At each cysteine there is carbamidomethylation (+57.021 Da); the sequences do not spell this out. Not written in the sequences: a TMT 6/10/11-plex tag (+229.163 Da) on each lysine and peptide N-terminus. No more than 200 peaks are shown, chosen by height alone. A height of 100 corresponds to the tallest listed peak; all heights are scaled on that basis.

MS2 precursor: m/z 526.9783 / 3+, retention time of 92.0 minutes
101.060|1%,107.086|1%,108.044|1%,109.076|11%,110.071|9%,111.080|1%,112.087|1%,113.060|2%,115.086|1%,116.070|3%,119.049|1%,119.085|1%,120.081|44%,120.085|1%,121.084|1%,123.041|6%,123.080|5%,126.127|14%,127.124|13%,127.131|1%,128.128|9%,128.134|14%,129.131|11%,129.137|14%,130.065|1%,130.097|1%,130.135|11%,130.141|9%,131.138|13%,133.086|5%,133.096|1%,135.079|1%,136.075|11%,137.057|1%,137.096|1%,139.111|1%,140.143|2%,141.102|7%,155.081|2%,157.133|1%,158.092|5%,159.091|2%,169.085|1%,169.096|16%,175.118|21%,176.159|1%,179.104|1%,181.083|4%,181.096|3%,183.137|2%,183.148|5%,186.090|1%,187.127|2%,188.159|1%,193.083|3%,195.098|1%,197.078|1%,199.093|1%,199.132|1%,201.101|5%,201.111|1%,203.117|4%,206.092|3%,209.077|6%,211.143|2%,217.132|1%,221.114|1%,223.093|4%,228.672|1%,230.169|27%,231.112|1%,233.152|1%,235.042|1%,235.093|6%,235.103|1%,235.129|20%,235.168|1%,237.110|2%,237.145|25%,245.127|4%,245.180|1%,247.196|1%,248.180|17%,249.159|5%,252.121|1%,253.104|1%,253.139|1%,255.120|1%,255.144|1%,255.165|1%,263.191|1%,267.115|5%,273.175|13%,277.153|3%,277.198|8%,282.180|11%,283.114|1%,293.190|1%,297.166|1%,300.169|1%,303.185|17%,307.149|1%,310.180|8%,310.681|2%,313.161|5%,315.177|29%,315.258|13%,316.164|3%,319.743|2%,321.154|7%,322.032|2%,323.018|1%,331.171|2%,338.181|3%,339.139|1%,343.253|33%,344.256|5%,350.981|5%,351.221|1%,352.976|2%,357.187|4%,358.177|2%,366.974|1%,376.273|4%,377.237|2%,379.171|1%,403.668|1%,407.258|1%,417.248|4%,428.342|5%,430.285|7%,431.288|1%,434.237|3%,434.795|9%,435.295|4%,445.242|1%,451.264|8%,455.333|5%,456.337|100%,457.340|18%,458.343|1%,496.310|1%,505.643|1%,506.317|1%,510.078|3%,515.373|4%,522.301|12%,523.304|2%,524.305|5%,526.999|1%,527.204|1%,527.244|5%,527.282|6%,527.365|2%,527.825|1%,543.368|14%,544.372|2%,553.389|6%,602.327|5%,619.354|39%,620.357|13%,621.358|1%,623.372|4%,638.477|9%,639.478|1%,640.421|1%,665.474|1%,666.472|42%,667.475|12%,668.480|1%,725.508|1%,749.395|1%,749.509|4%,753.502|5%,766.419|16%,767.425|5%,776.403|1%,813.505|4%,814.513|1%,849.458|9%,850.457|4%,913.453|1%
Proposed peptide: ILPIM[+15.9949]FPALYR
Confidence in the match: secure
Other contenders: n/a
Molecular formula: C74[13C]4H124N15[15N]O16S | Monoisotopic mass: 1577.9206 Da | Error: -4.8 ppm | Bonds covered: 10 of 10 | From protein: Serine/threonine-protein phosphatase 2A 56 kDa regulatory subunit (Ppp2r5d, Q7TNL5) | Position in protein: 435-445
Peak assignments:
  175.12 y1
  338.18 y2
  451.26 y3
  522.30 y4
  619.35 y5
  310.18 y5++
  766.42 y6
  913.45 y7
  343.25 b1
  456.34 b2
  553.39 b3
  666.47 b4
  813.51 b5
  158.09 y1-NH3
  321.15 y2-NH3
  434.24 y3-NH3
  253.14 y4-NH3++
  602.33 y5-NH3
  749.40 y6-NH3
  849.46 y7-CH4SO
  749.51 b5-CH4SO
  315.26 a1
  428.34 a2
  638.48 a4
  505.64 parent-CH4SO+++
  141.10 internal PA-CO
  169.10 internal PA
  183.15 internal LP-CO
  211.14 internal LP
  217.13 internal FP-CO
  245.13 internal FP
  249.16 internal LY-CO
  277.15 internal LY
  282.18 internal PAL
  316.16 internal FPA
  358.18 internal PIM[+15.9949]
  445.24 internal PALY
  112.09 immonium R-NH3
  120.08 immonium F
  136.08 immonium Y
  230.17 intact tag
  126.13 reporter ion
  127.12 reporter ion
  127.13 reporter ion
  128.13 reporter ion
  128.13 reporter ion
  129.13 reporter ion
  129.14 reporter ion
  130.14 reporter ion
  130.14 reporter ion
  131.14 reporter ion
  121.08 immonium F iso1
  310.68 y5++ iso1
  344.26 b1 iso1
  457.34 b2 iso1
  458.34 b2 iso2
  523.30 y4 iso1
  620.36 y5 iso1
  621.36 y5 iso2
  639.48 a4 iso1
  667.48 b4 iso1
  668.48 b4 iso2
  767.43 y6 iso1
  814.51 b5 iso1
  850.46 y7-CH4SO iso1

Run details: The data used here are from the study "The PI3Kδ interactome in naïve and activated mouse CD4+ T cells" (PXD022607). The specimen is from Mus musculus. Sample conditions: material: CD4+ T cell blasts; extract: streptavidin affinity purification; mixed: p110δ-AviTag vs control pull-down, unstimulated vs TCR-stimulated. The proteins were cleaved with trypsin. MS instrument: Q Exactive Plus | fragmentation: HCD.